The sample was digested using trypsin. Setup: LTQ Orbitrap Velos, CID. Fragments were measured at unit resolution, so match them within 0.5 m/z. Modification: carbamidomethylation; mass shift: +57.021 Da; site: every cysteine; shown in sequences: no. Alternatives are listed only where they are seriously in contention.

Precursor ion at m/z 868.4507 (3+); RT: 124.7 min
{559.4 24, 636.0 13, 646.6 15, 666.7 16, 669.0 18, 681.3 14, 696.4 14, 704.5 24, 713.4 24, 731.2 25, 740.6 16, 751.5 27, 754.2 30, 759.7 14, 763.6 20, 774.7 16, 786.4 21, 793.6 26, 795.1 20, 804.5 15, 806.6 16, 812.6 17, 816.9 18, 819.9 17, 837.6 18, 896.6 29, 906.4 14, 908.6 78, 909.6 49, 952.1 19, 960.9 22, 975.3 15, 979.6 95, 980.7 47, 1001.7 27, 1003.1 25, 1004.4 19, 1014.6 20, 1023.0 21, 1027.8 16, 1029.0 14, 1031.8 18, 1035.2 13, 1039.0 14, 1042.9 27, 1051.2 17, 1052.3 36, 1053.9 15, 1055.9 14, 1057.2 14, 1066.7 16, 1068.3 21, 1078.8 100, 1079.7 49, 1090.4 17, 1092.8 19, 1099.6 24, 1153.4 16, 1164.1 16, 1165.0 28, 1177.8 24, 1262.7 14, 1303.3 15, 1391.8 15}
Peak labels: 559.4 -> y(5)+, 646.6 -> y(6)+ +S, 793.6 -> y(7)+ +F, 908.6 -> y(8)+ +D, 979.6 -> y(9)+ +A, 1078.8 -> y(10)+ +V, 1177.8 -> y(11)+ +V, 704.5 -> y(13)++ +ET, 763.6 -> b(13)++, 1023.0 -> b(18)++, 1165.0 -> b(21)++ or y(21)-H2O++, 909.6 -> y(8)+ 13C, 980.7 -> y(9)+ 13C, 1079.7 -> y(10)+ 13C
Leading candidate: Q(deam)KPQITEEQLETVVADFSGLLEK - very weak, 30% or QKPQITEEQ(deam)LETVVADFSGLLEK - very weak, 20% or QKPQ(deam)ITEEQLETVVADFSGLLEK - very weak, 20% or QKPQITEEQLETVVADFSGLLEK as its M+1 isotope - very weak, 15%
Observed mass: 2602.330 Da